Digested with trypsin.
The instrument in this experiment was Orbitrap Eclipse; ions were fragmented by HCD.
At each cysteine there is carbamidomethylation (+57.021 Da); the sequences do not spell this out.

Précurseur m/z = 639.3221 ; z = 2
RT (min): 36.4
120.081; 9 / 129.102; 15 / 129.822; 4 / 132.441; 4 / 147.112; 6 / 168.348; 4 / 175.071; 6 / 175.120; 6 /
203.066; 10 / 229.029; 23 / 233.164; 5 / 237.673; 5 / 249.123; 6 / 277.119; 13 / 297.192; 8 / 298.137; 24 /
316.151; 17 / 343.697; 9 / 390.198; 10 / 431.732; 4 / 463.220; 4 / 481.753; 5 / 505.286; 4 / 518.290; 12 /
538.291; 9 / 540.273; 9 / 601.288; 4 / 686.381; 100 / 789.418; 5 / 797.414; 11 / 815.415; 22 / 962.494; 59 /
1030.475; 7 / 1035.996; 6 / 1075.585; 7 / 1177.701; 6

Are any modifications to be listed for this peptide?
No, nothing to report.

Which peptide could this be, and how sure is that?
DSIFEPAKGGEK
ID confidence: 99%
Other candidates: nothing close

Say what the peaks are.
- 147.112: y1
- 390.198: y4
- 518.290: y5
- 686.381: y7
- 343.697: y7++
- 815.415: y8
- 962.494: y9
- 481.753: y9++
- 1075.585: y10
- 538.291: y10++
- 203.066: b2
- 316.151: b3
- 463.220: b4
- 129.102: y1-H2O
- 797.414: y8-H2O
- 298.137: b3-H2O
- 175.071: a2
- 249.123: internal FE-CO
- 277.119: internal FE
- 297.192: internal PAK
- 540.273: internal PAKGGE
- 120.081: Imm-F

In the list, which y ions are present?
y1, y4, y5, y7, y8, y9 and y10.